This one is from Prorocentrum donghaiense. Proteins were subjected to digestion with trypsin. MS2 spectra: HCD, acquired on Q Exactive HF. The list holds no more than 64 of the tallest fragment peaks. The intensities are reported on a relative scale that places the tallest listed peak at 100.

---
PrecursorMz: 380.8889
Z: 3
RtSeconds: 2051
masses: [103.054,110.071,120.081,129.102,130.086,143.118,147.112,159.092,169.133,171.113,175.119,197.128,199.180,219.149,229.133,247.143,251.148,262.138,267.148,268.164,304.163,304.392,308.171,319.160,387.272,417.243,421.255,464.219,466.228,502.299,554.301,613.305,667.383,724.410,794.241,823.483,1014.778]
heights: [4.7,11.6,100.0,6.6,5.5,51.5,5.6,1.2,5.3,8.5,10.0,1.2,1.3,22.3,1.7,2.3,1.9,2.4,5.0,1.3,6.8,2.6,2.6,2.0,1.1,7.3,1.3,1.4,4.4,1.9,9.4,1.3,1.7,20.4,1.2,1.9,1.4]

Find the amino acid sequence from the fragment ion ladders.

Converting the precursor at m/z 380.8889 (3+) to neutral mass gives 1139.645 Da.

y series | from C-terminus | start H2O + H+ (19.018):
y1 175.119: +156.101 = R
y2 304.163: +129.044 = E
y4 554.301: +250.138 = a gap that fits H + L/I (order open)
y5 667.383: +113.082 = L/I
y? 823.483: +156.100 = a gap that fits R, or G + V (order open)
Spacing between the final y ion and MH+: 317.17 = a gap (residues unknown)

b ions in order from the N-terminus, measured from a proton (1.007):
b2 171.113: +170.106 = a gap that fits A + V, or G + L/I (order open)
b4 417.243: +246.130 = a gap that fits F + V (order open)
b? 724.410: +307.167 = a gap (residues unknown)
The whole peptide (MH+ - H2O) lies 398.23 above the last b ion, matching a gap (residues unknown)

The complement of y 823.483 lies 147.06 from b 171.113: F
The complement of y 823.483 lies 99.07 from b 417.243: V
The complement of y 667.383 lies 57.03 from b 417.243: G
The complement of y 554.301 lies 137.05 from b 724.410: H
The complement of y 304.163 lies 113.09 from b 724.410: L/I

What the steps support is {170.106}FVGLHLER; they leave the rest open. Read L as L or I.

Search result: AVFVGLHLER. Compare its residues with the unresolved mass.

AV weighs 170.106, for the gap of 170.106.
Its calculated mass is 1139.645 Da, and the precursor gives 1139.645.

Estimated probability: 0.99
Ion assignments: y1 (175.12); y2 (304.16); y4 (554.30); y5 (667.38); y7 (823.48); b2 (171.11); b4 (417.24); b7 (724.41); a2 (143.12); int VF-CO (219.15); int VF (247.14); int LH (251.15); int GLH (308.17); int GLHL (421.26); imm. H (110.07); imm. F (120.08)